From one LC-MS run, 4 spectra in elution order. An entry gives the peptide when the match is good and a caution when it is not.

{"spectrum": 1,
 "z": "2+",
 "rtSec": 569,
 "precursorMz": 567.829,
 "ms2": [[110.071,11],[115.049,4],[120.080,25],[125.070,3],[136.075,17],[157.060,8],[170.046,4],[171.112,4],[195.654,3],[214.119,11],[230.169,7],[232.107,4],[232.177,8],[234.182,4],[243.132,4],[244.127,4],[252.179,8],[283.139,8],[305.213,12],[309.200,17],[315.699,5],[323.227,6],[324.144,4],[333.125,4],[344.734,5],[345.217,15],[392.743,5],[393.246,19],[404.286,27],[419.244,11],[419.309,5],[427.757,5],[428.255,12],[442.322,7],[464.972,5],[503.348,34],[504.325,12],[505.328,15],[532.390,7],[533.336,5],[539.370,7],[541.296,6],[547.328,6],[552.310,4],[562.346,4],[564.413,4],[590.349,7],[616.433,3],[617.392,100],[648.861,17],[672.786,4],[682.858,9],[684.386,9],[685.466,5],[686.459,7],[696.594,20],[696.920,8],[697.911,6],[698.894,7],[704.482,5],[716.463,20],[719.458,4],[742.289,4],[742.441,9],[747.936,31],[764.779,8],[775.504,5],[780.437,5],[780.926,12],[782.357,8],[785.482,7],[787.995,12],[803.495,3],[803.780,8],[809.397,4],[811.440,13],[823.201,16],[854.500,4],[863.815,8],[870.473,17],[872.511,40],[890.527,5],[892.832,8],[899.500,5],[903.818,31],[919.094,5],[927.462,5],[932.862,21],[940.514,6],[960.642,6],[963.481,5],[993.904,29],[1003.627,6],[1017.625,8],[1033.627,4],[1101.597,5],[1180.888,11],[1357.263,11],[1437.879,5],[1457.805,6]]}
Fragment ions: none
Candidates: no reliable match

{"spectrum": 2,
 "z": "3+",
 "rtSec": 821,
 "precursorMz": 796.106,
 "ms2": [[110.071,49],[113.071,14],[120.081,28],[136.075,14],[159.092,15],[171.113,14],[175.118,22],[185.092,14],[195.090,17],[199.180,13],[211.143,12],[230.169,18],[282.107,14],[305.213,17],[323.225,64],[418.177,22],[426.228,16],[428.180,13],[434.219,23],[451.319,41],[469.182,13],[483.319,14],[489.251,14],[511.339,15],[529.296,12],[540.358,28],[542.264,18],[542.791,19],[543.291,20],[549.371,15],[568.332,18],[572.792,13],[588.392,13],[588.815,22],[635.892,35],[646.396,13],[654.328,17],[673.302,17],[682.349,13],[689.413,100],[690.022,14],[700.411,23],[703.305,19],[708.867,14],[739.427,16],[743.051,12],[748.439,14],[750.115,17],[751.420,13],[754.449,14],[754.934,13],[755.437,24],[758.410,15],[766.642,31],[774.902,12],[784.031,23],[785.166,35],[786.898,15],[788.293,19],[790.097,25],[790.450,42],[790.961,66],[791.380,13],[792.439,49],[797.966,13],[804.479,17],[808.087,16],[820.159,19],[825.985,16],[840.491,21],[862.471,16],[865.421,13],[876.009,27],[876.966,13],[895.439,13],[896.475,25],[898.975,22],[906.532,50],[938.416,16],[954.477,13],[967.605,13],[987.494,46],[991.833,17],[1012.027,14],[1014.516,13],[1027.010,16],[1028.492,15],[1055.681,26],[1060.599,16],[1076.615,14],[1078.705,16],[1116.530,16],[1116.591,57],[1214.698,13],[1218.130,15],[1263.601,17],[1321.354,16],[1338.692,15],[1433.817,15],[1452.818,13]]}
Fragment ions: 175.118 y1 | 434.219 y3 | 987.494 y8 | 1116.530 y9 | 1263.601 y10 | 635.892 b5 2+ | 700.411 b6 2+ | 790.097 prec-H2O 3+ | 120.081 immonium F | 159.092 immonium W | 305.213 whole tag
Candidates:
1. [+304.2071]-LK[+304.2071]SWFEPLVEDMQR, 35%
2. other, 65%

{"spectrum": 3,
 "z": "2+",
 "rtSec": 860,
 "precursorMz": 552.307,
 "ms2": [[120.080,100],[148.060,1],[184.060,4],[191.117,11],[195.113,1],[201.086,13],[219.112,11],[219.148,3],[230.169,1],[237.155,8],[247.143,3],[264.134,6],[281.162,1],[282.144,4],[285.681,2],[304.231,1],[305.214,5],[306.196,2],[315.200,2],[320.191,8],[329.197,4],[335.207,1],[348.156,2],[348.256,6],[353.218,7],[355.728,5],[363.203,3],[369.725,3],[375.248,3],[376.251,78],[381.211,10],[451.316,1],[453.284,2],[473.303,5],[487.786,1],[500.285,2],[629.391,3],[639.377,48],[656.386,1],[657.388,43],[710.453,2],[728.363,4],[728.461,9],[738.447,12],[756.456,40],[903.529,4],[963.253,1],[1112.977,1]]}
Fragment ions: none
Candidates: no reliable match

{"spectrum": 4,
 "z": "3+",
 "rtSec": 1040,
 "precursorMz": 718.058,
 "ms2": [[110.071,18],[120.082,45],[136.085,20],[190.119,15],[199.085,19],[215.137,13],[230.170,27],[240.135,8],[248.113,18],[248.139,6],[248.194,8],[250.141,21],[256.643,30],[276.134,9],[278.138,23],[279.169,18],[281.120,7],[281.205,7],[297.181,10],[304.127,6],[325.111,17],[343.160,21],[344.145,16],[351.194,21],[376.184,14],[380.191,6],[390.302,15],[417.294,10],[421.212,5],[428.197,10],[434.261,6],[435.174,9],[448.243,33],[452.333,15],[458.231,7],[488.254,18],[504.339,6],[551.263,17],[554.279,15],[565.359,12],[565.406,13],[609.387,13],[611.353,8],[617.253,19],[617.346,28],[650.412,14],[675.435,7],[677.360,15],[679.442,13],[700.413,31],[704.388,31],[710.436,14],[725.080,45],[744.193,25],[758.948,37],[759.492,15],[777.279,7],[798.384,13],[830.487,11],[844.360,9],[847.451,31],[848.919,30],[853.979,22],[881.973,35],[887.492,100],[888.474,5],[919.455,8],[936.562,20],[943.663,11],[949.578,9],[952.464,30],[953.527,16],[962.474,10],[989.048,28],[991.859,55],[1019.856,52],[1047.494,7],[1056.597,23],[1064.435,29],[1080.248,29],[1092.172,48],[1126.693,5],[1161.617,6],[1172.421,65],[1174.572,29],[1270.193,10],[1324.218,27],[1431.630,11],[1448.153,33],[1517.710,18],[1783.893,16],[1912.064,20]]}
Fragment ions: none
Candidates: none found

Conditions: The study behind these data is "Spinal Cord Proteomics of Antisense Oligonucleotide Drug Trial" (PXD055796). Taxon: Homo sapiens. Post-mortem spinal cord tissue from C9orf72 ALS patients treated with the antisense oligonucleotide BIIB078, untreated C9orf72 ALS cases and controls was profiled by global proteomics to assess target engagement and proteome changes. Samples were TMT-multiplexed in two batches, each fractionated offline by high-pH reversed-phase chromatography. Sample conditions: run type: fraction series; material: spinal cord tissue; extract: high-pH reversed-phase peptide fraction; fraction: 24. Protease: trypsin. Fragmentation: HCD; instrument: Orbitrap Astral.